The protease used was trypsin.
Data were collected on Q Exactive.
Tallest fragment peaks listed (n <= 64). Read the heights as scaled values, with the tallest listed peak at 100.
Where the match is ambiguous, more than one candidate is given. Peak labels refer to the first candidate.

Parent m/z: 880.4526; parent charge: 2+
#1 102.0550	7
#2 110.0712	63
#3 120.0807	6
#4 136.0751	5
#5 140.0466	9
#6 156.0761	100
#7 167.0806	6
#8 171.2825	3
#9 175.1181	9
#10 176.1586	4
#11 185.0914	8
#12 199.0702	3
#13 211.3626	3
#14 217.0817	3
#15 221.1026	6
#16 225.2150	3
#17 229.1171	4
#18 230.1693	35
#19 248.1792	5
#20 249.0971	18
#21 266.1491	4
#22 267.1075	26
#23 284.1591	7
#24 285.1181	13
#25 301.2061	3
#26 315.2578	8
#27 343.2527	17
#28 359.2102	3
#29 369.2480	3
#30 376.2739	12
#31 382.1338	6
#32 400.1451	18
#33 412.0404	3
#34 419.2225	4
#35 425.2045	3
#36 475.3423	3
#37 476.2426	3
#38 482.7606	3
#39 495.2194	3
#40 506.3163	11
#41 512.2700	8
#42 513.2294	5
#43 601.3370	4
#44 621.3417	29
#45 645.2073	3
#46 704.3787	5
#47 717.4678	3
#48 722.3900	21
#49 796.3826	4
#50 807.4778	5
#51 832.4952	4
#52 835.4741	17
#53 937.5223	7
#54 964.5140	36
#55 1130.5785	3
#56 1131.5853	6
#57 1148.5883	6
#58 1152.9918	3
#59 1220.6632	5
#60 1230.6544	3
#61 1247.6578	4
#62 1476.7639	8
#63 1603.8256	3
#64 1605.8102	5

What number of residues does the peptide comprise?
The peptide is 13 residues long.

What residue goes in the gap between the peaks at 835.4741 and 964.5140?
Measured gap 129.0399 versus residue mass 129.0426: a match to glutamate (E).

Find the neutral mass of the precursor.
Evaluating 2 × (m/z − 1.00728) gives 1758.891 Da.

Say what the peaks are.
y1 +H (156.08), y2 +E (285.12), y3 +D (400.15), y4 +I (513.23), y7 +PSV (796.38), b1 +[+229.1629]-L (343.25), b2 +Y (506.32), b3 +D (621.34), b4 +T (722.39), b5 +I (835.47), b6 +E (964.51), b9 +PSV (1247.66), y2-H2O (267.11), y3-H2O (382.13), y4-H2O (495.22), b4-H2O (704.38), b8-H2O (1130.58), a1 (315.26), a5 (807.48), PS-H2O internal (167.08), PS internal (185.09), DT-H2O internal (199.07), DT internal (217.08), ID internal (229.12), PSV-H2O internal (266.15), PSV internal (284.16), PSVID internal (512.27), Imm-E (102.06), Imm-H (110.07), Imm-Y (136.08), intact tag (230.17)

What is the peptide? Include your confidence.
[+229.1629]-LYDTIEPSVIDEH (confidence 0.99)